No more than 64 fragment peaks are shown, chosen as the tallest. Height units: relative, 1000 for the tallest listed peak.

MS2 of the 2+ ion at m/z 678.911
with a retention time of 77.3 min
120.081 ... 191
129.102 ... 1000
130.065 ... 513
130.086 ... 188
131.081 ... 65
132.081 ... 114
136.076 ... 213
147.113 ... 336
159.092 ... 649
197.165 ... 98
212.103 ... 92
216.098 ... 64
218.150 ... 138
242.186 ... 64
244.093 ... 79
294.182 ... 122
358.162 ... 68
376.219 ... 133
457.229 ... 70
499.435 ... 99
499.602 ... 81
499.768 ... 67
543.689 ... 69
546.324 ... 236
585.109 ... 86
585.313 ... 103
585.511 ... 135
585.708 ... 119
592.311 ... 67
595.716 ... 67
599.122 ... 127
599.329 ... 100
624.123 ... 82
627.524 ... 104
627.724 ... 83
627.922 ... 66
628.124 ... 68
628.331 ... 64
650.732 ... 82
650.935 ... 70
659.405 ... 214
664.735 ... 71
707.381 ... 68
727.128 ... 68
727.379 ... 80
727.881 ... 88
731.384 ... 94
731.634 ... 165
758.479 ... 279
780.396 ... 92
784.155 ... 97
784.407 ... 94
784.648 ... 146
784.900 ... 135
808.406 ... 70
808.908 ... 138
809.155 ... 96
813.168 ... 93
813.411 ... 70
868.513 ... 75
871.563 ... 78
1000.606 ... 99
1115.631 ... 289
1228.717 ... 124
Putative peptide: KLDEIVLGLSAAK
Probability: 99%
Also possible: none close
Molecular formula: C61H109N15O19; Calculated mass: 1355.8024 Da; Explained intensity: 38%; Backbone bonds with an ion: 11 of 12; Protein match: Chromodomain-helicase-DNA-binding protein 7 (LOC113501251, A0A7E5WBN9); Protein positions: 2977-2989; Neutral mass: 1355.807 Da
Peak labels:
129.102	y1-H2O
130.086	y1-NH3
147.113	y1
218.150	y2
242.186	b2
358.162	int LDE
376.219	y4
457.229	int DEIV
546.324	y6
659.405	y7
758.479	y8
868.513	b8
871.563	y9
1000.606	y10
1115.631	y11
1228.717	y12

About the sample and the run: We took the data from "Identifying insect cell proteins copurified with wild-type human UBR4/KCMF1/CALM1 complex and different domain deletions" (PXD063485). The biological source of the sample is Trichoplusia ni. Sample conditions: strain: High Five cells; material: purified recombinant human UBR4/KCMF1/CALM1 complex with copurified insect proteins; extract: HisTrap affinity and size-exclusion purification. The peptides come from proteins digested with trypsin. Data were collected with HCD fragmentation on Orbitrap Exploris 480.